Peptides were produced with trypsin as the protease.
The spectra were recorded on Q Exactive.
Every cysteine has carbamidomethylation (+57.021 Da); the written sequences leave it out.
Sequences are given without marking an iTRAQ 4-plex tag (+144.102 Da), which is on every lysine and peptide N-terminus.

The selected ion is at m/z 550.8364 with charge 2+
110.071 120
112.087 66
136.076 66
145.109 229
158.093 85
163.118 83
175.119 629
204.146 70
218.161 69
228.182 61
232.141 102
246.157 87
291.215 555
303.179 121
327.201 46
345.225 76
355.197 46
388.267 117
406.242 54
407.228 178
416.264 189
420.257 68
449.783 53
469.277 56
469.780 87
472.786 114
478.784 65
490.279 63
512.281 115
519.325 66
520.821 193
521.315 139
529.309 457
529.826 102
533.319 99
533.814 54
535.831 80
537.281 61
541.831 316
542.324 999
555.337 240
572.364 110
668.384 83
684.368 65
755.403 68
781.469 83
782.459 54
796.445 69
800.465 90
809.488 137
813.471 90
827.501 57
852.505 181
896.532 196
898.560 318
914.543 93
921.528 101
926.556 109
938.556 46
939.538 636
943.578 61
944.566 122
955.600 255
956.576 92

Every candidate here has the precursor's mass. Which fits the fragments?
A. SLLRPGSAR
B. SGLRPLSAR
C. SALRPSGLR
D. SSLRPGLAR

C, sequence SALRPSGLR. The b and y ion matches total 5 for A, 4 for B, 9 for C and 5 for D.

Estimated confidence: firm
Assigned peaks: 112.09: imm(R-NH3), 145.11: whole tag, 158.09: y_1-NH3+, 175.12: y_1+, 204.15: a_1+, 232.14: b_1+, 303.18: b_2+, 345.23: y_3+, 355.20: int PSGL, 388.27: a_3+, 416.26: b_3+, 512.28: y_5-NH3+, 529.31: y_5+, 541.83: p-H2O++, 542.32: p-NH3++, 555.34: b_4-NH3+, 572.36: b_4+, 668.38: y_6-NH3+, 781.47: y_7-NH3+, 796.45: b_7-NH3+, 813.47: b_7+, 852.51: y_8-NH3+, 898.56: a_8+, 926.56: b_8+